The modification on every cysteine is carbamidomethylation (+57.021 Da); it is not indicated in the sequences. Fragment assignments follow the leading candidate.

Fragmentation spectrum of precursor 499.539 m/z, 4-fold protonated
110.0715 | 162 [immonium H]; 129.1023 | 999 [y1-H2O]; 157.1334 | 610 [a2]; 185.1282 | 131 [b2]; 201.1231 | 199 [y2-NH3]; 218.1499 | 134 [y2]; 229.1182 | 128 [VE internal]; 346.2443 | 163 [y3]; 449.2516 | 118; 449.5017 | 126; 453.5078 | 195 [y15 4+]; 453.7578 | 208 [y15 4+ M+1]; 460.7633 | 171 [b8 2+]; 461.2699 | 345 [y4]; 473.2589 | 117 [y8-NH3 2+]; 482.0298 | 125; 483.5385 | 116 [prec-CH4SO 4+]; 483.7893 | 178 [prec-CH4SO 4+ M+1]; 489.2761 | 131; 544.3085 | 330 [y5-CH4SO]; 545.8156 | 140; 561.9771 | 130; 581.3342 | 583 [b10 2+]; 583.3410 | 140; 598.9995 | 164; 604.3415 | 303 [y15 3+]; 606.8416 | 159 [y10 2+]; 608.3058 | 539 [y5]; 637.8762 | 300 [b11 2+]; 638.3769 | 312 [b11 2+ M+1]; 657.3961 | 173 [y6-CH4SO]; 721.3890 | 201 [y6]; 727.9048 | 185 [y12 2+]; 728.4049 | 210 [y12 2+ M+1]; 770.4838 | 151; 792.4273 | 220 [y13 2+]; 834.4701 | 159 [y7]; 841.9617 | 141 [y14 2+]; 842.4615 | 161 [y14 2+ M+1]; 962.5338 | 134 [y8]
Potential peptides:
  ALKVEIEHLQLLM(+15.99)DKAK (secure)
Molecular formula: C89H155N23O26S
Cleavages seen: 13 of 16
Protein: Kinesin-like protein KIF6 (KIF6, Q6ZMV9)
Taxon: Homo sapiens
Order not shown by the fragments: A1-L2, I6-E7, A16-K17

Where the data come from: Sampled organism(s): Homo sapiens. Protease used: trypsin. Fragmentation | HCD.